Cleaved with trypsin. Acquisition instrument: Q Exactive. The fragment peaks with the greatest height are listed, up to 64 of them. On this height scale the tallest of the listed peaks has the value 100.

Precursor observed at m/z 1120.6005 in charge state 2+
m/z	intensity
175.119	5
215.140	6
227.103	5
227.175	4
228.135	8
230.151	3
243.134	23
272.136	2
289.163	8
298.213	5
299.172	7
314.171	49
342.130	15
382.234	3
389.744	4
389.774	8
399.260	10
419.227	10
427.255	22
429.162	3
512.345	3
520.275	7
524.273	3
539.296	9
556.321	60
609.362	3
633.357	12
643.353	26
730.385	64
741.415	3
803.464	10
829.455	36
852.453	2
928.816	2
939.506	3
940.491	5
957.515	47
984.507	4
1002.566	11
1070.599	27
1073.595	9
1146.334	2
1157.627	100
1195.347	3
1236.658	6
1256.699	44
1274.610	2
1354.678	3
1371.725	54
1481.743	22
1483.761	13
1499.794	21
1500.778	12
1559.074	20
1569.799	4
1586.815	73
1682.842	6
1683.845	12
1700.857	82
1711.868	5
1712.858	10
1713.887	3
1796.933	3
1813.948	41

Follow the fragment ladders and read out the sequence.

For precursor m/z 1120.6005 and charge 2+: neutral mass 2239.186 Da.

y ladder from the C-terminus, baseline water + proton = 19.018:
y1 175.119: +156.101 = R
y2 289.163: +114.044 = N
y 556.321: +267.158 = an unread stretch
y 643.353: +87.032 = S
y 730.385: +87.032 = S
y 829.455: +99.070 = V
y 957.515: +128.060 = Q
y 1070.599: +113.084 = L/I
y 1157.627: +87.028 = S
y 1256.699: +99.072 = V
y 1371.725: +115.026 = D
y 1499.794: +128.069 = Q
y 1586.815: +87.021 = S
y 1700.857: +114.042 = N
y 1813.948: +113.091 = L/I
Interval from the last y ion to the full peptide (MH+): 426.25 = an unread stretch

In the b series, reading runs from the N-terminus and begins at a proton (1.007):
b2 243.134: +242.127 = a gap that may be E + L/I, or K + N (this step gives no order)
b3 314.171: +71.037 = A
b4 427.255: +113.084 = L/I
b 741.415: +314.160 = a gap that may be K + W (this step gives no order)
b 984.507: +243.092 = a gap that may be D + Q, or E + N, or G + W (this step gives no order)

Combined: [242.127 Da]ALLNSQDVSLQVSS[267.158 Da]NR. These steps give only the mass of each gap. Read L as L or I.

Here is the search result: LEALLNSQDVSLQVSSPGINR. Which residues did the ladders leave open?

- LE: calculated 242.127, observed 242.127
- PGI: calculated 267.158, observed 267.158
Peptide mass: 2239.181 Da (calculated).

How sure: high
Marked peaks: 175.119 [y1]; 215.140 [a2]; 227.175 [int. LL]; 228.135 [int. LN]; 243.134 [b2]; 272.136 [y2-NH3]; 289.163 [y2]; 298.213 [int. ALL]; 314.171 [b3]; 399.260 [a4]; 427.255 [b4]; 539.296 [y5-NH3]; 556.321 [y5]; 643.353 [y6]; 730.385 [y7]; 741.415 [b7]; 829.455 [y8]; 852.453 [b8-NH3]; 939.506 [y9-H2O]; 940.491 [y9-NH3]; 957.515 [y9]; 984.507 [b9]; 1070.599 [y10]; 1157.627 [y11]; 1256.699 [y12]; 1371.725 [y13]; 1499.794 [y14]; 1569.799 [y15-NH3]; 1586.815 [y15]; 1682.842 [y16-H2O]; 1683.845 [y16-NH3]; 1700.857 [y16]; 1813.948 [y17]